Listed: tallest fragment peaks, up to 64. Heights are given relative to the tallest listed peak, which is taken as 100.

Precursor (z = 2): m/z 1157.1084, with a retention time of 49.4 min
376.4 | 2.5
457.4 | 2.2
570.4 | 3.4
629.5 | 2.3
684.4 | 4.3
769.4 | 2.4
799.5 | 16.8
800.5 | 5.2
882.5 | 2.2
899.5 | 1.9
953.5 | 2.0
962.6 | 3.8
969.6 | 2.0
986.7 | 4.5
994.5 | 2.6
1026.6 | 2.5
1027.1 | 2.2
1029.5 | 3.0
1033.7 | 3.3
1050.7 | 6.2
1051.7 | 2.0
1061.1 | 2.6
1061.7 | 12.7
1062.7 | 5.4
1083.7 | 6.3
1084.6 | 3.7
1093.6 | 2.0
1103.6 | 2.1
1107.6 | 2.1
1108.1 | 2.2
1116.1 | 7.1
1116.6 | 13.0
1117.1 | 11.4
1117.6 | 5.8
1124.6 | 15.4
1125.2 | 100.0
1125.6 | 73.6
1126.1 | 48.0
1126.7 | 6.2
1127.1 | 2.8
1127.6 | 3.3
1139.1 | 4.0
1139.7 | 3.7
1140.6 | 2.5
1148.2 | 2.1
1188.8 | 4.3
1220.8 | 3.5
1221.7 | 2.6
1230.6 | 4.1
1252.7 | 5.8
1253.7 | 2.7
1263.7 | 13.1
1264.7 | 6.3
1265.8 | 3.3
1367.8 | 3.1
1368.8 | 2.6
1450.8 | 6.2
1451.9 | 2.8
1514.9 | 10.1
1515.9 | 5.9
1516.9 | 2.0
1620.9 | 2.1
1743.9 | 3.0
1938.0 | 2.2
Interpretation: [TMT6plex]-NLINDYVSN[Deamidated]QTQGM[Oxidation]IK[TMT6plex]
Confidence: 85%
Formula: C94[13C]8H167N23[15N]2O33S | Calculated mass: 2312.2088 Da | Error: -2.8 ppm | Explained intensity: 24% | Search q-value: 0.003 | Residues the ladder does not order: N1-L2, S8-N9, Q10-Q12, G13-I15
Fragment assignments: 799.5: b5 | 1263.7: b9 | 1061.7: b7 | 1514.9: y11 | 1264.7: b9 isotope | 1050.7: y7 | 1515.9: y11 isotope | 1252.7: y9 | 1062.7: b7 isotope | 800.5: b5 isotope | 684.4: b4 | 962.6: b6 | 570.4: b3 | 1743.9: y13 | 1253.7: y9 isotope | 376.4: y1 | 1938.0: b15 | 457.4: b2 | 1148.2: p-H2O++ | 1620.9: b12 | 1051.7: y7 isotope

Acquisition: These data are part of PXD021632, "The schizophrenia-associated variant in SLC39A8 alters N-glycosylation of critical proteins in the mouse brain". Recorded for this sample: organism: Mus musculus; material: cerebral cortex; time: adult; extract: N-glycopeptides (HILIC and multi-lectin enrichment, PNGase F deglycosylated); fraction: 11. Cleavage enzyme: trypsin. The peptide ions were fragmented by CID; the mass spectrometer was Orbitrap Fusion Lumos. Fragment tolerance: 0.5 m/z.